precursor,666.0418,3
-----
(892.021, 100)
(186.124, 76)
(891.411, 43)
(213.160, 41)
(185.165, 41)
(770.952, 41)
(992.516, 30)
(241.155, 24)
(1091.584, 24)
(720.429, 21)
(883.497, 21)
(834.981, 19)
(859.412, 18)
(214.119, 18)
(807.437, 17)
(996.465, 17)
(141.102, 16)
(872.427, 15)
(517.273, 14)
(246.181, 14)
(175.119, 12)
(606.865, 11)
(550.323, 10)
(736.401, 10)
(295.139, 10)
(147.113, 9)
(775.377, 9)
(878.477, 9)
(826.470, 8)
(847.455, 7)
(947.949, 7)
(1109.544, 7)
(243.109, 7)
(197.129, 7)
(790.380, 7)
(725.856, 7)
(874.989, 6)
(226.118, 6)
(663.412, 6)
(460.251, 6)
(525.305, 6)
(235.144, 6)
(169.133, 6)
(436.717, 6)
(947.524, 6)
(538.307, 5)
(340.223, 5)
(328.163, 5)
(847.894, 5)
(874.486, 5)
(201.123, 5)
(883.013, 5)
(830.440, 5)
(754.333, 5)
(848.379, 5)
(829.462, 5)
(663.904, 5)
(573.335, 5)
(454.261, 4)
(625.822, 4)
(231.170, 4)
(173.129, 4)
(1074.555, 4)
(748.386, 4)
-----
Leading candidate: (+57.02)-GVNQTNLLNFVPTRPIR
Probability: 60%
Other possibilities: anything else - 40%
Neutral mass: 1995.104 Da
Assigned peaks: y1+ 175.12, y9++ 550.32, y10++ 606.87, y11++ 663.41, y12++ 720.43, y13++ 770.95, y14++ 834.98, b2+ 214.12, b3+ 328.16, y14-NH3++ 826.47, y15-NH3++ 883.50, a2+ 186.12

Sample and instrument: Proteolytic enzyme: trypsin. Fragment spectra were generated by HCD and measured on Q Exactive.